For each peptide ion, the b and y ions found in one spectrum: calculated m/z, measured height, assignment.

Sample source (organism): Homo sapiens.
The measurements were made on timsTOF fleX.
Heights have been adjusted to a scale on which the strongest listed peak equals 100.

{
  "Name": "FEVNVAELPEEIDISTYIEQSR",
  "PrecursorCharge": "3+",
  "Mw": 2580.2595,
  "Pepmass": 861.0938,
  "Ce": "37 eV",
  "ms2": [[390.210,55,"y3"],[490.230,12,"b4"],[492.243,63,"y8^2"],[519.252,32,"y4"],[548.785,72,"y9^2"],[589.298,100,"b5"],[632.336,83,"y5"],[660.335,72,"b6"],[662.841,49,"y11^2"],[727.362,64,"y12^2"],[789.378,99,"b7"],[795.400,60,"y6"],[840.410,34,"y14^2"],[896.447,45,"y7"],[896.952,51,"y15^2"],[902.462,49,"b8"],[983.479,91,"y8"],[996.992,52,"y17^2"],[999.515,68,"b9"],[1096.563,52,"y9"],[1103.547,63,"y19^2"],[1128.557,36,"b10"],[1211.590,66,"y10"],[1485.711,43,"b13"],[1582.760,16,"y13"],[1685.827,22,"b15"]]
}

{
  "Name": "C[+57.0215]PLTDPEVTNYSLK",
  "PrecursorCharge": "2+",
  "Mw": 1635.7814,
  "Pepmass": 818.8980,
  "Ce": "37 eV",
  "ms2": [[258.091,33,"b2"],[371.175,52,"b3"],[472.222,59,"b4"],[510.292,48,"y4"],[587.249,100,"b5"],[624.335,32,"y5"],[684.302,21,"b6"],[725.383,9,"y6"],[813.345,17,"b7"],[824.451,40,"y7"],[912.413,9,"b8"],[953.494,42,"y8"],[1050.547,44,"y9"],[1127.504,12,"b10"],[1165.573,30,"y10"],[1266.621,36,"y11"],[1290.567,20,"b11"],[1379.705,10,"y12"]]
}

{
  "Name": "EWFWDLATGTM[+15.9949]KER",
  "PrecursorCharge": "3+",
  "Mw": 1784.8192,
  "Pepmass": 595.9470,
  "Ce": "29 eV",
  "ms2": [[304.162,28,"y2"],[316.129,23,"b2"],[419.708,52,"y7^2"],[455.227,22,"y8^2"],[511.769,26,"y9^2"],[569.282,100,"y10^2"],[662.322,43,"y11^2"],[680.340,10,"y5"],[735.856,49,"y12^2"],[737.361,23,"y6"],[838.409,50,"y7"],[909.446,23,"y8"],[1022.530,17,"y9"],[1137.557,15,"y10"]]
}

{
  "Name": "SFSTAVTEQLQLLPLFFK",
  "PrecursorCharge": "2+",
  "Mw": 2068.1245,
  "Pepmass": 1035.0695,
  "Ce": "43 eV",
  "ms2": [[294.181,44,"y2"],[441.250,46,"y3"],[494.225,100,"b5"],[554.334,14,"y4"],[593.293,42,"b6"],[651.386,66,"y5"],[694.341,48,"b7"],[764.471,6,"y6"],[823.383,17,"b8"],[877.555,32,"y7"],[951.442,25,"b9"],[1005.613,54,"y8"],[1064.526,37,"b10"],[1118.697,37,"y9"],[1192.584,45,"b11"],[1246.756,16,"y10"],[1305.668,21,"b12"],[1375.798,26,"y11"],[1418.753,30,"b13"],[1476.846,25,"y12"],[1575.915,30,"y13"],[1628.889,14,"b15"]]
}

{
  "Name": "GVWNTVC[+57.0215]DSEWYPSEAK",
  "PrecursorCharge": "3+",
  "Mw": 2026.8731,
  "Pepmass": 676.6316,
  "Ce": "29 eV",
  "ms2": [[434.225,50,"y4"],[457.219,44,"b4"],[531.277,55,"y5"],[558.267,100,"b5"],[657.336,63,"b6"],[686.280,77,"y11^2"],[694.341,61,"y6"],[880.420,50,"y7"],[1096.495,38,"y9"],[1334.547,18,"b11"],[1497.610,66,"b12"]]
}

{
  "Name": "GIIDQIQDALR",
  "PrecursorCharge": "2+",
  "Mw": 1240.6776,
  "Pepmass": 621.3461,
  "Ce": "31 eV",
  "ms2": [[284.197,100,"b3"],[602.326,47,"y5"],[715.410,47,"y6"],[843.468,34,"y7"],[958.495,49,"y8"],[1071.579,21,"y9"]]
}

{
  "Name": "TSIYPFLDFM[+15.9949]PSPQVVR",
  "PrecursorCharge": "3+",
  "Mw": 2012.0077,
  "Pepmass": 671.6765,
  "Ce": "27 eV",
  "ms2": [[274.187,39,"y2"],[302.171,30,"b3"],[391.730,43,"y7^2"],[465.234,42,"b4"],[465.247,40,"y8^2"],[538.781,37,"y9^2"],[562.287,23,"b5"],[598.367,32,"y5"],[685.399,6,"y6"],[709.356,23,"b6"],[774.898,52,"y13^2"],[782.452,100,"y7"],[822.440,21,"b7"],[856.429,24,"y14^2"],[912.971,36,"y15^2"],[929.487,5,"y8"],[937.467,13,"b8"],[1084.535,27,"b9"]]
}

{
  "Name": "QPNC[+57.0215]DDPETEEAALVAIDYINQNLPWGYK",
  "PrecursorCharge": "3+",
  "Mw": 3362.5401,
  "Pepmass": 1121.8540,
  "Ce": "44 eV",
  "ms2": [[310.176,8,"y2"],[367.198,14,"y3"],[500.192,3,"b4"],[553.277,5,"y4"],[560.283,3,"y9^2"],[615.219,3,"b5"],[616.825,2,"y10^2"],[650.330,100,"y5"],[698.356,3,"y11^2"],[730.246,5,"b6"],[755.870,4,"y12^2"],[763.414,17,"y6"],[812.412,6,"y13^2"],[827.299,2,"b7"],[847.930,3,"y14^2"],[877.457,19,"y7"],[897.465,1,"y15^2"],[954.007,3,"y16^2"],[956.341,3,"b8"],[989.525,1,"y17^2"],[1005.515,11,"y8"],[1025.044,2,"y18^2"],[1057.389,4,"b9"],[1089.565,2,"y19^2"],[1119.558,17,"y9"],[1154.086,2,"y20^2"],[1186.432,3,"b10"],[1232.642,5,"y10"],[1315.474,3,"b11"],[1317.658,6,"y23^2"],[1386.511,2,"b12"],[1395.706,8,"y11"],[1457.549,3,"b13"],[1510.733,3,"y12"],[1512.700,2,"y26^2"],[1569.722,5,"y27^2"],[1570.633,6,"b14"],[1623.817,3,"y13"],[1669.701,2,"b15"],[1694.854,3,"y14"]]
}

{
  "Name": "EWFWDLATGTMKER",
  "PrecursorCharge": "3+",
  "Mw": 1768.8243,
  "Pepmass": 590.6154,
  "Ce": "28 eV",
  "ms2": [[216.632,8,"y3^2"],[304.162,20,"y2"],[316.129,19,"b2"],[332.676,24,"y5^2"],[411.711,33,"y7^2"],[447.229,27,"y8^2"],[463.198,14,"b3"],[503.771,36,"y9^2"],[561.285,83,"y10^2"],[563.297,23,"y4"],[654.324,100,"y11^2"],[664.345,19,"y5"],[721.366,45,"y6"],[727.858,58,"y12^2"],[733.842,6,"b12^2"],[820.898,12,"y13^2"],[822.414,23,"y7"],[877.388,8,"b6"],[893.451,23,"y8"],[1006.535,33,"y9"],[1121.562,15,"y10"]]
}

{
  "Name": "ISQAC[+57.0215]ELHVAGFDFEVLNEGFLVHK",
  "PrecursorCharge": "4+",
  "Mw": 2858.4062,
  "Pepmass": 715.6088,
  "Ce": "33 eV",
  "ms2": [[329.182,88,"b3"],[383.240,66,"y3"],[472.253,60,"y8^2"],[496.324,72,"y4"],[643.393,50,"y5"],[689.292,79,"b6"],[700.414,84,"y6"],[714.832,81,"b13^2"],[716.385,86,"y12^2"],[788.367,50,"b14^2"],[802.376,90,"b7"],[829.457,50,"y7"],[852.888,100,"b15^2"],[902.422,57,"b16^2"],[911.462,57,"y16^2"],[943.500,82,"y8"],[960.996,62,"y17^2"],[1056.584,79,"y9"],[1150.589,50,"y20^2"],[1155.652,66,"y10"],[1230.604,86,"y21^2"]]
}

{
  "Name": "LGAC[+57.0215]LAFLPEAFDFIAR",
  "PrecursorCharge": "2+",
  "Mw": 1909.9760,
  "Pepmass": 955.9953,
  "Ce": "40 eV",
  "ms2": [[586.302,100,"b6"],[621.336,15,"y5"],[733.370,58,"b7"],[768.404,73,"y6"],[839.441,66,"y7"],[846.454,49,"b8"],[968.484,50,"y8"],[1065.536,73,"y9"],[1143.587,39,"b11"],[1396.726,47,"y12"]]
}